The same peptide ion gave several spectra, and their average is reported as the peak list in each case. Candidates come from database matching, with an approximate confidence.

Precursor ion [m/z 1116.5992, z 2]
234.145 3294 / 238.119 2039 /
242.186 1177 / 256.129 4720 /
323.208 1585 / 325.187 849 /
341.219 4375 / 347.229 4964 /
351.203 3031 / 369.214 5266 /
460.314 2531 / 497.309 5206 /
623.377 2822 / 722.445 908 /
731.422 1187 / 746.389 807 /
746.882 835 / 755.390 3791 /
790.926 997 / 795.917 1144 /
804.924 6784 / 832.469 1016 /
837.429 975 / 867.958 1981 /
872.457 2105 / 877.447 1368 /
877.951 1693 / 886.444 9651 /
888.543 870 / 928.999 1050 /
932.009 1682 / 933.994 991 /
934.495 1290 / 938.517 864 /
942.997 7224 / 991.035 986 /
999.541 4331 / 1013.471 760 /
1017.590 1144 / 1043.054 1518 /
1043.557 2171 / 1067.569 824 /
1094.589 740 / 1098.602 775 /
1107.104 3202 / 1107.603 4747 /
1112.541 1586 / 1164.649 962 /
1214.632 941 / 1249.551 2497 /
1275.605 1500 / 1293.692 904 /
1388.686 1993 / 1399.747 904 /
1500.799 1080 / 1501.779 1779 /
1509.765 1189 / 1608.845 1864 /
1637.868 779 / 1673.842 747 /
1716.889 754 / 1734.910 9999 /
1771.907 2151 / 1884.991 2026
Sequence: PGTIKPHTK[Carboxymethyl]FESEVYILSK
ID confidence: almost certain, 99%
Formula: C103H162N24O31 | Share of listed intensity explained: 37% | Order not shown by the fragments: P1-T3, P6-H7, S12-E13
Fragment assignments: 234.145 is y2+ | 238.119 is b3-H2O+ | 256.129 is b3+ | 341.219 is a4+ | 347.229 is y3+ | 351.203 is b4-H2O+ | 369.214 is b4+ | 460.314 is y4+ | 497.309 is b5+ | 623.377 is y5+ | 722.445 is y6+ | 731.422 is b7+ | 746.882 is b13-H2O++ | 832.469 is b8+ | 938.517 is y8+ | 991.035 is b17-H2O++ | 1043.557 is b18++ | 1067.569 is y9+ | 1107.603 is prec-H2O++ | 1214.632 is y10+ | 1501.779 is y12+

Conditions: Sample origin: Escherichia coli. Acquired with HCD fragmentation.